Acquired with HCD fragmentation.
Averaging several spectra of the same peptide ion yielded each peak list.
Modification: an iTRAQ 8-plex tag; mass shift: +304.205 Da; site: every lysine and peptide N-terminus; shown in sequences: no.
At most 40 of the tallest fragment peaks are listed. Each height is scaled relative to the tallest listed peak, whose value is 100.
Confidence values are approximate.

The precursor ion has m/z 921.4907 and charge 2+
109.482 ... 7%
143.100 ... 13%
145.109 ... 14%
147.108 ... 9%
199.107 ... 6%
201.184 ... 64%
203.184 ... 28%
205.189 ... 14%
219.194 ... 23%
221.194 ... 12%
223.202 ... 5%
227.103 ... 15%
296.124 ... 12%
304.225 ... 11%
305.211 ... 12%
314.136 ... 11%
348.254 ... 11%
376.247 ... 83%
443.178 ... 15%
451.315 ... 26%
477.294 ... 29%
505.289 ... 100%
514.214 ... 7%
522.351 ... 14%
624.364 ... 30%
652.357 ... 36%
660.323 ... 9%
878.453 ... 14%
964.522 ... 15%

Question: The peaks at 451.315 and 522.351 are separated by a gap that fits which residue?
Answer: The gap equals 71.036 and corresponds to alanine (A), which has a residue mass of 71.037.

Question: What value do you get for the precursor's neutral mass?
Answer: It comes to 1840.967 Da, via (m/z − 1.00728) × 2.

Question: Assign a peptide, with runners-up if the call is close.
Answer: AEFPEPSEEAK (prob. 99%)

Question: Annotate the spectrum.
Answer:
- y1, 451.32
- y2, 522.35
- y6, 964.52
- b1, 376.25
- b2, 505.29
- b3, 652.36
- b5, 878.45
- a1, 348.25
- a2, 477.29
- a3, 624.36
- int. PE-CO, 199.11
- int. PE, 227.10
- int. EPS-H2O, 296.12
- int. EPS, 314.14
- int. EPSE, 443.18
- int. PSEEA, 514.21
- whole tag, 305.21